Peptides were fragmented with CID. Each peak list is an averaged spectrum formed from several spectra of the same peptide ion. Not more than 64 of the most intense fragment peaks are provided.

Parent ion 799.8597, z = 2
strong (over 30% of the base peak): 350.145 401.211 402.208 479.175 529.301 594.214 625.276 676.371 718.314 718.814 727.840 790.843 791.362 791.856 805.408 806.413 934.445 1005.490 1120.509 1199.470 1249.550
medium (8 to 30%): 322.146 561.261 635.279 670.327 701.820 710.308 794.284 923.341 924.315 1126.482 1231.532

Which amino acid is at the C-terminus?
Arginine, i.e. R.

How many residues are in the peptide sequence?
It contains 12 residues.

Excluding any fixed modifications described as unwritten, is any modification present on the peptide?
Nope.

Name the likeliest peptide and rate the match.
YWEDAEEFKPER, probability 99%

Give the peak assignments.
1249.550 y10
350.145 b2
934.445 y7
625.276 y10^2
805.408 y6
401.211 y3
718.814 y11^2 13C
479.175 b3
676.371 y5
1120.509 y9
594.214 b4
718.314 y11^2
1005.490 y8
790.843 prec-H2O^2
529.301 y4
322.146 a2
794.284 b6
1231.532 y10-H2O
923.341 b7

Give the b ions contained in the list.
b2, b3, b4, b6 and b7.

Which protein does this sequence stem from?
Zealexin A1 synthase (CYP71Z18, B4FVP3), residues 406 to 417.

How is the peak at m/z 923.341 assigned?
The signal at m/z 923.341 is annotated b7: the first 7 residues (YWEDAEE), charge 1+.

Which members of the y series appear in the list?
y3, y4, y5, y6, y7, y8, y9, y10 and y11.